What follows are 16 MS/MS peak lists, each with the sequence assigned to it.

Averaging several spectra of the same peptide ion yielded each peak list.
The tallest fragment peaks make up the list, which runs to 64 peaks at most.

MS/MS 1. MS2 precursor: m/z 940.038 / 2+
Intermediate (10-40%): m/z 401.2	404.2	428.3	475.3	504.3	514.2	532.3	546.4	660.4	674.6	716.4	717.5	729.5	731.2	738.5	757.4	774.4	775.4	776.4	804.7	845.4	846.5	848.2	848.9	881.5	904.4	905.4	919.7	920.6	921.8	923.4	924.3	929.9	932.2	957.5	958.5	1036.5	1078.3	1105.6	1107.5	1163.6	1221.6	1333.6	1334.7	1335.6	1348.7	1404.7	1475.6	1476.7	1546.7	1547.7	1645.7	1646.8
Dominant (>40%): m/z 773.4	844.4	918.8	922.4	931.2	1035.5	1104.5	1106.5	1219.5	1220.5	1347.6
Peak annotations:
404.2  y4+
475.3  y5+
716.4  y8+
773.4  y9+
844.4  y10+
957.5  y11+
1104.5  y12+
1219.5  y13+
1347.6  y14+
848.2  y17++
532.3  b5+
660.4  b6+
775.4  b7+
922.4  b8+
1035.5  b9+
1106.5  b10+
1163.6  b11+
1333.6  b13+
1404.7  b14+
1475.6  b15+
738.5  b15++
1546.7  b16+
1645.7  b17+
401.2  b4-H2O+
514.2  b5-H2O+
757.4  b7-H2O+
904.4  b8-H2O+
504.3  a5+
931.2  precursor-H2O++
717.5  y8+ M+1
774.4  y9+ M+1
776.4  b7+ M+1
845.4  y10+ M+1
923.4  b8+ M+1
958.5  y11+ M+1
1036.5  b9+ M+1
1105.6  y12+ M+1
1107.5  b10+ M+1
1334.7  b13+ M+1
1348.7  y14+ M+1
1476.7  b15+ M+1
1547.7  b16+ M+1
1646.8  b17+ M+1
Candidate: ALSFLKDFLAGGIAAAVSK 0.99
Formula: C88H143N21O24
Order not shown by the fragments: A1-L2, S3-L5, G12-I13, S18-K19

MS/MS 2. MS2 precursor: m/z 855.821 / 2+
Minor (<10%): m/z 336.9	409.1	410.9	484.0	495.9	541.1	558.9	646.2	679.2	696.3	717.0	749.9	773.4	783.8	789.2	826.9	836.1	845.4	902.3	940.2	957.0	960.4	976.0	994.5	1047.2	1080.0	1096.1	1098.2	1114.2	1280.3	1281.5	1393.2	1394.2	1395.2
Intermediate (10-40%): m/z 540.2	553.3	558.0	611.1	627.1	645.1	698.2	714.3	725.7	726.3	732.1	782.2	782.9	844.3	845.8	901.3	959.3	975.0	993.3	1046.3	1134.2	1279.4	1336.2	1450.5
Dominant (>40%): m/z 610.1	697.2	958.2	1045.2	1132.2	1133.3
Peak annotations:
610.1  y6+
697.2  y7+
958.2  y10+
1045.2  y11+
1132.2  y12+
1393.2  y15+
679.2  y7-H2O+
940.2  y10-H2O+
1114.2  y12-H2O+
611.1  y6+ M+1
698.2  y7+ M+1
959.3  y10+ M+1
1046.3  y11+ M+1
1133.3  y12+ M+1
1394.2  y15+ M+1
Candidate: C[Pyro-carbamidomethyl]SSSSSSSSSSSSSSSSR 0.90
Order not shown by the fragments: C1-S3, S13-R18

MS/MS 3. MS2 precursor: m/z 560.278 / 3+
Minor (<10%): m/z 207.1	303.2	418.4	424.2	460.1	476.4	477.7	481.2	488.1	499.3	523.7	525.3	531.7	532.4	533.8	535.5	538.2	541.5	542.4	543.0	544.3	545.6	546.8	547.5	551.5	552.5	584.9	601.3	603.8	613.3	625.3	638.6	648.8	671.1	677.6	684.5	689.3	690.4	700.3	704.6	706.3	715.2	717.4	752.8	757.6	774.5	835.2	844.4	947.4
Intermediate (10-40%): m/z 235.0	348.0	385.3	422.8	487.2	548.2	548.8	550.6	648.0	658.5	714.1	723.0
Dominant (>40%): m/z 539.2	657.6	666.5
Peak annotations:
385.3  y3+
499.3  y4+
613.3  y5+
700.3  y6+
844.4  y8+
422.8  y8++
487.2  y9++
666.5  y12++
723.0  y13++
235.0  b2+
348.0  b3+
706.3  b6+
648.0  b12++
689.3  b6-NH3+
207.1  a2+
Candidate: AYIPNFESGSNNPIR 0.99
Formula: C74H111N21O24
Order not shown by the fragments: A1-Y2, P4-F6, S8-G9, P13-R15

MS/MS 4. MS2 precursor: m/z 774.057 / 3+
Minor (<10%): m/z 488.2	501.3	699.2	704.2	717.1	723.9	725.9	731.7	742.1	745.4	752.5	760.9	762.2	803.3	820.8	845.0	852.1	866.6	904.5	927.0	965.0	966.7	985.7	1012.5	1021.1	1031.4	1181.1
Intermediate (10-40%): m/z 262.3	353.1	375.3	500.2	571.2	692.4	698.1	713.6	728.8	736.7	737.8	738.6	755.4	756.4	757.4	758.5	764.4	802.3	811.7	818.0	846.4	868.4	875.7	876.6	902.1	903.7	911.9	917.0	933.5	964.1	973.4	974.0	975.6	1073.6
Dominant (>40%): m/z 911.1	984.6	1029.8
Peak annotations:
262.3  y2+
375.3  y3+
488.2  y4+
737.8  y14++
811.7  y15++
875.7  y16++
911.1  y17++
984.6  y18++
353.1  b4+
500.2  b5+
571.2  b6+
846.4  b8+
917.0  b18++
1029.8  b20++
1073.6  b21++
902.1  y17-H2O++
1021.1  b20-H2O++
973.4  b19++ or b10-NH3+
501.3  b5+ M+1
Candidate: E[Glu->pyro-Glu]VAAFAQFGSDLDAATQQLLSR 0.98
Formula: C102H158N28O34
Order not shown by the fragments: E1-A4, G9-Q18

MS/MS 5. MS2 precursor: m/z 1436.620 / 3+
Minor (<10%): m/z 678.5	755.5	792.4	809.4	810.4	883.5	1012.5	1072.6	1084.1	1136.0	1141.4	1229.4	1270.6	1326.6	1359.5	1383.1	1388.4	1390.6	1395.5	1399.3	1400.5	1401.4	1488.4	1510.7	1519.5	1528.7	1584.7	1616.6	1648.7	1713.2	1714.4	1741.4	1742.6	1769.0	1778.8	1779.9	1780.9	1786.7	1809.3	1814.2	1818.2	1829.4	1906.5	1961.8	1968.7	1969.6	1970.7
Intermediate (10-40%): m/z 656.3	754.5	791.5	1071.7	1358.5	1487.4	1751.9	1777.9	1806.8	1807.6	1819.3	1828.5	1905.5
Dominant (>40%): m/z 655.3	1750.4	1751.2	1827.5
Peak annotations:
655.3  y6+
754.5  y7+
883.5  y8+
1012.5  y9+
1141.4  y10+
1270.6  y11+
1528.7  y13+
1786.7  y15+
1071.7  y18++
1136.0  y19++
1750.4  y29++
1806.8  y30++
809.4  b7+
1084.1  b18++
1390.6  b23++
1648.7  b27++
1713.2  b28++
1777.9  b29++
1827.5  b30++
1968.7  b33++
678.5  b6-H2O+
791.5  b7-H2O+
1751.9  a15+
656.3  y6+ M+1
755.5  y7+ M+1
810.4  b7+ M+1
Candidate: EEKLPVLPPMEEEEEEEEPEEEEEEEEEEVPGEQPK 0.90
Formula: C181H275N39O80S
Order not shown by the fragments: E1-V6, P8-E17, P19-E21, P31-E33, Q34-K36

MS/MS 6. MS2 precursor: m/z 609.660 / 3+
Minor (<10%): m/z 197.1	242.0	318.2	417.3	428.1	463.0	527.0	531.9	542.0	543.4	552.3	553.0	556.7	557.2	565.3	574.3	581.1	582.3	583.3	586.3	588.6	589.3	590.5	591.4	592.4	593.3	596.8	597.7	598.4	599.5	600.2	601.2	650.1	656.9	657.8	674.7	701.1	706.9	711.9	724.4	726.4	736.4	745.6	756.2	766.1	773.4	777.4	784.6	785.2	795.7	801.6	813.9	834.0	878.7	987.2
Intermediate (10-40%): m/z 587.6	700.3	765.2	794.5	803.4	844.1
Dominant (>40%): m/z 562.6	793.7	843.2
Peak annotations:
587.6  y5+
656.9  y11++
700.3  y12++
765.2  y13++
793.7  y14++
843.2  y15++
562.6  y15+++
878.7  y16++
600.2  y10++ or a7+
588.6  y5+ M+1
Candidate: AAVGESLFQEAHEVVLK 0.99
Formula: C82H131N21O26
Order not shown by the fragments: L7-H12, E13-K17

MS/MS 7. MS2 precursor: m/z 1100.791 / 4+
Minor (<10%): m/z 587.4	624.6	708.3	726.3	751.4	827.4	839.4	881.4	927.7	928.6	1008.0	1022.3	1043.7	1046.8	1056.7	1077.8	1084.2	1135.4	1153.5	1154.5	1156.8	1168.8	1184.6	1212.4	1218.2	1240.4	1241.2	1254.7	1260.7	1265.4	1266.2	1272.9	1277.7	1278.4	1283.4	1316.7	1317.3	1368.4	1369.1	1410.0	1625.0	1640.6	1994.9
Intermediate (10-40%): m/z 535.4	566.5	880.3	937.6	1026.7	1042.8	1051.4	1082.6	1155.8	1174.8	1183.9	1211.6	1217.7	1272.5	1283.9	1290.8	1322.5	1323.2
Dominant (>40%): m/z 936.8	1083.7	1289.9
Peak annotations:
587.4  y5+
566.5  y10++
936.8  y17++
1042.8  y19++
1183.9  y22++
1240.4  y23++
827.4  y23+++
1289.9  y24++
1083.7  y30+++
1217.7  y34+++
1260.7  y35+++
535.4  b5+
751.4  b7+
1153.5  b11+
1046.8  b20++
1265.4  b24++
1211.6  y34-H2O+++
880.3  b8+ or y16++
1154.5  b11+ M+1
Candidate: AQVHVSEEGSEPEAMLQVLGPKPDLPQGTEDTAKEDAANRR 0.98
Formula: C184H299N55O68S
Order not shown by the fragments: A1-V5, E8-E11, P12-Q17, P21-K22, P23-D24, L25-D31, T32-D36, A37-R41

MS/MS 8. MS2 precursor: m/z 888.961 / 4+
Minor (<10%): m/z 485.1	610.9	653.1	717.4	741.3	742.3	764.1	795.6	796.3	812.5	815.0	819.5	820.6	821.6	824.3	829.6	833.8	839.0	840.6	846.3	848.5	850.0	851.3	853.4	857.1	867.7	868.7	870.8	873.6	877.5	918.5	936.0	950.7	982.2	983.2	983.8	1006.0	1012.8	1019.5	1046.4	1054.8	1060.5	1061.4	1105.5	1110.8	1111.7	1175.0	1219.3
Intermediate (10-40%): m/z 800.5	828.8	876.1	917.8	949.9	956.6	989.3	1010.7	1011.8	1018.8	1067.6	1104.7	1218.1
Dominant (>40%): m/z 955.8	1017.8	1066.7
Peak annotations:
1066.7  y9+
982.2  y17++
1010.7  y18++
1110.8  y20++
1218.1  y22++
812.5  y22+++
955.8  y26+++
1017.8  y28+++
918.5  b8+
1067.6  y9+ M+1
Candidate: ELLFSVDNSISQSIGGVILFHETLYQKDSQGK 0.90
Formula: C159H250N40O52
Order not shown by the fragments: E1-F4, S5-V6, D7-N8, S9-I10, S11-Q12, S13-I14, G16-T23, L24-K32

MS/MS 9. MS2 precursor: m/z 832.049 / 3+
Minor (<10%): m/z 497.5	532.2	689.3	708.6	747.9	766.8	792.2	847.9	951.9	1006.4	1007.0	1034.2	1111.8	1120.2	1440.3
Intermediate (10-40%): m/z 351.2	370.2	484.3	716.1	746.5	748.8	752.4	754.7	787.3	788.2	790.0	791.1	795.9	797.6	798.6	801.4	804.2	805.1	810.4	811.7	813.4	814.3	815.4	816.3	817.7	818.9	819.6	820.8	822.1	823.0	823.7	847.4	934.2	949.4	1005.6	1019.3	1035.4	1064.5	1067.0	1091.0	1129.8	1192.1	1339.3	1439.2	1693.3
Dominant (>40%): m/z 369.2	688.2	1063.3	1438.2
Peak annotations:
369.2  y3+
484.3  y4+
801.4  y7+
716.1  b5+
1339.3  b10+
1438.2  b11+
797.6  b13++
847.4  b14++
949.4  b16++
1063.3  b18++
1111.8  b19++
351.2  y3-H2O+
688.2  a5+
370.2  y3+ M+1
1439.2  b11+ M+1
Candidate: FM[Oxidation]EYEM[Oxidation]DLTFVGVVGM[Oxidation]LDPPR 0.90
Formula: C111H168N24O35S3
Order not shown by the fragments: F1-E5, M6-F10, G12-V13, G15-M16, P20-R21

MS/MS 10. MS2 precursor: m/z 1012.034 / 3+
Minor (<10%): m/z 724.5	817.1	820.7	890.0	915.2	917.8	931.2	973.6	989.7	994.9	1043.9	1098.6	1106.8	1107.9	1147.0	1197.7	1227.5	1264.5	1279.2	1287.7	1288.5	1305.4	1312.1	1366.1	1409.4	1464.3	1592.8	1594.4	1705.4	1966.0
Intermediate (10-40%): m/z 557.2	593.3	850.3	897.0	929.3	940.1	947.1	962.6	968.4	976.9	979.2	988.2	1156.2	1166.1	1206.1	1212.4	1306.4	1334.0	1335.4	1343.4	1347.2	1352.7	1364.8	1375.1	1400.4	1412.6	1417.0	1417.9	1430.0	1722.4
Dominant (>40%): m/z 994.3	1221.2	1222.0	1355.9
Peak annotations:
593.3  y5+
850.3  y14++
915.2  y15++
979.2  y16++
1043.9  y17++
1166.1  y19++
1287.7  y21++
1352.7  y22++
1206.1  b10+
1335.4  b11+
1464.3  b12+
1722.4  b14+
1098.6  b18++
1156.2  b19++
1221.2  b20++
1364.8  b23++
1343.4  y22-H2O++
557.2  b5-H2O+
931.2  b8-NH3+
1705.4  b14-NH3+
1147.0  b19-H2O++
1212.4  b20-H2O++
1306.4  b22-H2O++
1355.9  b23-H2O++
Candidate: AQMEDEDEEEEEEEDEDDNMSTVMR 0.99
Formula: C115H176N30O60S3
Order not shown by the fragments: A1-M3, D5-E6, D7-E8, D15-D18, S21-V23, M24-R25

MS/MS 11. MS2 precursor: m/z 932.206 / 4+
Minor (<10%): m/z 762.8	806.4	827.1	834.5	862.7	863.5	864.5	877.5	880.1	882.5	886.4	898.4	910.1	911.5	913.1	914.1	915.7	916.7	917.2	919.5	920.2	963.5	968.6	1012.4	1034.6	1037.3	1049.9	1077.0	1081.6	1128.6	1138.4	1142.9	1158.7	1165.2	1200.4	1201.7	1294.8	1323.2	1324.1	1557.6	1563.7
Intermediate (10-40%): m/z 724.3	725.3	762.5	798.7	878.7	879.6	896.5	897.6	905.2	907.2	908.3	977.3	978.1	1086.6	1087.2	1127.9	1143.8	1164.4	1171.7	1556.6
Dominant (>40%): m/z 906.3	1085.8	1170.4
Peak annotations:
963.5  y16++
1037.3  y17++
1085.8  y18++
724.3  y18+++
762.5  y19+++
1200.4  y20++
1294.8  y22++
1323.2  y23++
882.5  y23+++
1127.9  y29+++
806.4  b7+
1081.6  b9+
1138.4  b10+
1556.6  b14+
1170.4  b30+++
1557.6  b14+ M+1
Candidate: ANC[Carbamidomethyl]PHIIQFGSTDDPFLPWKEQQEVADRLDAK 0.90
Formula: C165H249N45O52S
Order not shown by the fragments: A1-C3, P4-I7, Q8-F9, S11-T12, L17-D30, A31-K32

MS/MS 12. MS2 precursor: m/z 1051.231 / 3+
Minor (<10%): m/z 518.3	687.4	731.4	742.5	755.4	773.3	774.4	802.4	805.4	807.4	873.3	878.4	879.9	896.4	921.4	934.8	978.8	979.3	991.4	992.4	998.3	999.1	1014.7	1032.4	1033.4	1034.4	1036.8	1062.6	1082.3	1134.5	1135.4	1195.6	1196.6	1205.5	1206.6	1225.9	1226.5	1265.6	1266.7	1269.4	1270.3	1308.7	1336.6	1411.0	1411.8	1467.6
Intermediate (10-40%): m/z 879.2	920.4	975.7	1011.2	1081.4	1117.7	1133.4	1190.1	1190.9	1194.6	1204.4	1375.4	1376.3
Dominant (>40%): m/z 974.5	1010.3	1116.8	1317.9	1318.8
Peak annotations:
742.5  y7+
1194.6  y13+
1265.6  y14+
1336.6  y15+
805.4  y18++
974.5  y22++
1010.3  y23++
1081.4  y25++
1116.8  y26++
1190.1  y27++
1317.9  y30++
1375.4  y31++
1411.0  y32++
518.3  b5+
773.3  b8+
920.4  b9+
991.4  b10+
1062.6  b11+
1133.4  b12+
1204.4  b13+
807.4  b18++
774.4  b8+ M+1
921.4  b9+ M+1
992.4  b10+ M+1
1195.6  y13+ M+1
1266.7  y14+ M+1
Candidate: AFLADPSAFAAAAPVAAATTAAPAAAAAPAKVEAK 0.99
Formula: C143H227N37O43
Order not shown by the fragments: A1-L3, P6-A8, P14-A17, P23-A28, P29-K35

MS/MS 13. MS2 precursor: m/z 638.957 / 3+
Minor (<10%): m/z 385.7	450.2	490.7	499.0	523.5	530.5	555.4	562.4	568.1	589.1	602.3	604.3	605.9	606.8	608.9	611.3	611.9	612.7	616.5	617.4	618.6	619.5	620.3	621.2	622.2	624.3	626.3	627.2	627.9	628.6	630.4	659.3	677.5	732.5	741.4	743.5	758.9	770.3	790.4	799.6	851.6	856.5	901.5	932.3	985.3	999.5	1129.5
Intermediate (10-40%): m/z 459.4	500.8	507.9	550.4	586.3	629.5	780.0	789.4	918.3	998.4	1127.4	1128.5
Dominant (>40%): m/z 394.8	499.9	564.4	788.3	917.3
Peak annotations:
788.3  y7+
901.5  y8+
998.4  y9+
499.9  y9++
628.6  y11++
659.3  b5+
917.3  b7+
459.4  b7++
507.9  b8++
741.4  b12++
856.5  b14++
394.8  b6++ or y7++
555.4  b9-H2O++ or y10-H2O++
564.4  y10++ or b9++
1127.4  b9+ or y10+
789.4  y7+ M+1
918.3  b7+ M+1
999.5  y9+ M+1
Candidate: DREEEEEPLPEQTEGK 0.99
Formula: C78H123N21O35
Order not shown by the fragments: D1-E5, P10-Q12, T13-E14, G15-K16

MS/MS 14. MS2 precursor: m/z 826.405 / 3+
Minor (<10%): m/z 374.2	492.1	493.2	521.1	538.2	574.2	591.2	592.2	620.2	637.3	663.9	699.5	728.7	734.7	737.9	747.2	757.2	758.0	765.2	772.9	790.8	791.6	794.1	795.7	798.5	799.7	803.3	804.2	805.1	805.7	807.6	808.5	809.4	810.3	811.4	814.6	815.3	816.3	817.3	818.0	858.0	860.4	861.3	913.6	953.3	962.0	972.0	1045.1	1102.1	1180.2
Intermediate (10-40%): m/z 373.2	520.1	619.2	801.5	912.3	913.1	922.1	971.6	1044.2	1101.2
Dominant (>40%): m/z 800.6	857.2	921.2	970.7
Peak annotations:
663.9  y12++
699.5  y13++
757.2  y14++
800.6  y15++
857.2  y16++
921.2  y17++
970.7  y18++
1044.2  y19++
1101.2  y20++
538.2  b4+
637.3  b5+
520.1  b4-H2O+
619.2  b5-H2O+
860.4  b7-H2O+
373.2  b3-H2O+ or y6++
912.3  y17-H2O++ or y17-NH3++
521.1  b4-H2O+ M+1
620.2  b5-H2O+ M+1
861.3  b7-H2O+ M+1
Candidate: EFNFVQLSDAYSTGSSLMPQKK 0.90
Formula: C110H169N27O36S
Order not shown by the fragments: E1-F2, Y11-K22

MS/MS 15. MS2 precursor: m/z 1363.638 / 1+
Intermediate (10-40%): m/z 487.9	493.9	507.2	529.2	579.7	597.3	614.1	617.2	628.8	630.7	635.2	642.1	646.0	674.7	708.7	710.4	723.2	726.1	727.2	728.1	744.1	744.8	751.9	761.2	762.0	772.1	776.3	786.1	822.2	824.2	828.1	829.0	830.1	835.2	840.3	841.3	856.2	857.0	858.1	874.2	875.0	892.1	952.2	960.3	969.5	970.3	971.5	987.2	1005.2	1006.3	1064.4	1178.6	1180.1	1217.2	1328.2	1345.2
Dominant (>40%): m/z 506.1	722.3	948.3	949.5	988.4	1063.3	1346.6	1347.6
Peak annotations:
506.1  y4+
635.2  y5+
722.3  y6+
835.2  y7+
948.3  y8+
1063.3  y9+
642.1  b6+
858.1  b8+
1005.2  b9+
1217.2  b11+
840.3  b8-H2O+
987.2  b9-H2O+
614.1  a6+
507.2  y4+ M+1
723.2  y6+ M+1
1006.3  b9+ M+1
1064.4  y9+ M+1
Candidate: ANDDLLSEFPDK 0.99
Formula: C59H90N14O23
Order not shown by the fragments: A1-D3, P10-D11

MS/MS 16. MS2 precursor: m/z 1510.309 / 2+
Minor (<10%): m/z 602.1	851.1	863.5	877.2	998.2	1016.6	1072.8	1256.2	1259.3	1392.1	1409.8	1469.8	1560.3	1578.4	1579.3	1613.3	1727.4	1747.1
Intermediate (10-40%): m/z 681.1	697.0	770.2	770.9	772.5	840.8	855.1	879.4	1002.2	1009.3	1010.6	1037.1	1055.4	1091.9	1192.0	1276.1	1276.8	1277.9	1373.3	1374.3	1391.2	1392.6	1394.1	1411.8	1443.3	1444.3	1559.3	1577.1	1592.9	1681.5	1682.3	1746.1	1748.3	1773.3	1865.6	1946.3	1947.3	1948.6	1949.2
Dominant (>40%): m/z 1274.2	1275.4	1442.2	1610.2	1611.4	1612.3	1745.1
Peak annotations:
877.2  y20++
1016.6  b11+
1409.8  b16+
Candidate: EAASGVTVTVTGPPAAPAPAPPAPAAPAPGTLSK 0.90
Formula: C135H219N35O43
Order not shown by the fragments: E1-T11, G12-P14, P17-K34

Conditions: Material from Rattus norvegicus was analysed. Precursors were fragmented using CID. Fragment m/z values are accurate only to about 0.5.